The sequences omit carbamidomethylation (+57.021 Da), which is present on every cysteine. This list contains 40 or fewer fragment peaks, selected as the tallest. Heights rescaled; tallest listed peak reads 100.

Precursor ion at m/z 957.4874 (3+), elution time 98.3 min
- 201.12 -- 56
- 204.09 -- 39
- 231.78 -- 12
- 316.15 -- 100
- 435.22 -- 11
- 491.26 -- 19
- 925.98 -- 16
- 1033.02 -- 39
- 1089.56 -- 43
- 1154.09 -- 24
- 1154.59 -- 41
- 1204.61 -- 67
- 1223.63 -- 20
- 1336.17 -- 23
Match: SLDFTELDVAAEKIDRFMQAVTGWK, probability 0.90
Formula: C129H200N32O40S; Monoisotopic mass: 2869.4320 Da; Precursor error: +2.9 ppm; Explained intensity: 83%; Bonds covered: 9 of 24; Protein match: Angiotensinogen (AGT, P01019); Neutral mass: 2869.440 Da; Order not fixed by the main ion series: S1-L2, D8-V9, A10-D15, R16-V21, T22-K25
Peak identities:
  316.15 b3
  1204.61 y21++
  201.12 b2
  1089.56 y19++
  1154.59 y20++ iso1
  1033.02 y18++
  1154.09 y20++
  1223.63 y10
  491.26 y4
  925.98 y16++

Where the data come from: This one is from Homo sapiens. Experimental condition: material: depleted plasma; treatment: adalimumab; clinical group: axial spondyloarthritis, responder. The peptides come from proteins digested with trypsin. Recorded on Q Exactive HF.